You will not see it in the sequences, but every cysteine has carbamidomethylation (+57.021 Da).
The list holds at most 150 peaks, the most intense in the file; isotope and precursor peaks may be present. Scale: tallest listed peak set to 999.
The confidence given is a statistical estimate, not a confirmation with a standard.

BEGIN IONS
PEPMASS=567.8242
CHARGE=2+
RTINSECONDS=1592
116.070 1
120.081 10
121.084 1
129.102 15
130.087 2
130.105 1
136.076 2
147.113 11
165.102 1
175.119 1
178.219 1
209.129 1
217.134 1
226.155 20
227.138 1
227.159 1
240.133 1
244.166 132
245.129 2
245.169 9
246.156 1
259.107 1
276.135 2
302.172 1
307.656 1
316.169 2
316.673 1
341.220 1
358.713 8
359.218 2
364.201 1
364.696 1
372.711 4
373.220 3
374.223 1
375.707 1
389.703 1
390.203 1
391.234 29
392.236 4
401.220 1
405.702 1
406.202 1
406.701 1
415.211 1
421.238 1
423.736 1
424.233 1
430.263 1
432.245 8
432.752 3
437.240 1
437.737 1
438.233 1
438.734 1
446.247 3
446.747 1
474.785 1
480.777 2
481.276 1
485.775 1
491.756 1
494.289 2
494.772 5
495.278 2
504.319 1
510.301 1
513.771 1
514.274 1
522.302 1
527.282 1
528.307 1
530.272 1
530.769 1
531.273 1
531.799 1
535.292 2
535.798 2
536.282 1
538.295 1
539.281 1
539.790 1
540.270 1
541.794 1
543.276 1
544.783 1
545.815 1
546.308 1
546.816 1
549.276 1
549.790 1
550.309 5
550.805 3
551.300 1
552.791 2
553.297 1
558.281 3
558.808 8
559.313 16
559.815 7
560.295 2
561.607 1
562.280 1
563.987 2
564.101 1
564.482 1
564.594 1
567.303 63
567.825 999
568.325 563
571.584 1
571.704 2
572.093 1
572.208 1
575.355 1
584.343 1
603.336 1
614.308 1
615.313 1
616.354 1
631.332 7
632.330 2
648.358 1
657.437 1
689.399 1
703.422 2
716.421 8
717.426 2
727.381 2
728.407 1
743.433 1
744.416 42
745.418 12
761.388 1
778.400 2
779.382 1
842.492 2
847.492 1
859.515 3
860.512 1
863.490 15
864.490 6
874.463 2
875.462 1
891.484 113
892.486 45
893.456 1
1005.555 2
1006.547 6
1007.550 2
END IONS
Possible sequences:
#1 FQRQAIFPK, probability 0.99
Molecular formula: C54H83N15O12; Theoretical neutral mass: 1133.6346 Da; Mass error: -0.6 ppm; Cleavages seen: 7 of 8; Measured neutral mass: 1133.634 Da; Order taken from the database: R3-Q4
Annotated peaks: 120.081 -> imm. F, 121.084 -> imm. F 13C, 129.102 -> y1-18, 130.087 -> y1-17, 130.105 -> y1-18 13C, 147.113 -> y1, 217.134 -> internal-FP-28, 226.155 -> y2-18, 227.138 -> y2-17, 227.159 -> y2-18 13C, 244.166 -> y2, 245.129 -> internal-FP, 245.169 -> y2 13C, 259.107 -> b2-17, 276.135 -> b2, 307.656 -> b5-17^2, 316.169 -> b5^2, 316.673 -> b5^2 13C, 364.201 -> b6-17^2, 372.711 -> b6^2, 391.234 -> y3, 392.236 -> y3 13C, 415.211 -> b3-17, 430.263 -> y7^2, 437.240 -> b7-18^2, 437.737 -> b7-18^2 13C, 446.247 -> b7^2, 446.747 -> b7^2 13C, 494.289 -> y8^2, 494.772 -> b8^2, 495.278 -> b8^2 13C, 504.319 -> y4, 559.313 -> precursor-17^2, 559.815 -> precursor-17^2 13C, 560.295 -> b4, 567.825 -> precursor^2, 568.325 -> precursor^2 13C, 575.355 -> y5, 603.336 -> a5, 614.308 -> b5-17, 631.332 -> b5, 632.330 -> b5 13C, 716.421 -> a6, 717.426 -> a6 13C, 744.416 -> b6, 745.418 -> b6 13C, 842.492 -> y7-17, 859.515 -> y7, 860.512 -> y7 13C, 863.490 -> a7, 864.490 -> a7 13C, 874.463 -> b7-17, 875.462 -> b7-17 13C, 891.484 -> b7, 892.486 -> b7 13C

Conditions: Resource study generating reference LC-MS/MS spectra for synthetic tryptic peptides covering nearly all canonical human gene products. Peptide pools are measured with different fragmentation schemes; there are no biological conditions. Sample conditions: run type: standard. These are HCD spectra. These are synthetic peptides, not a digest.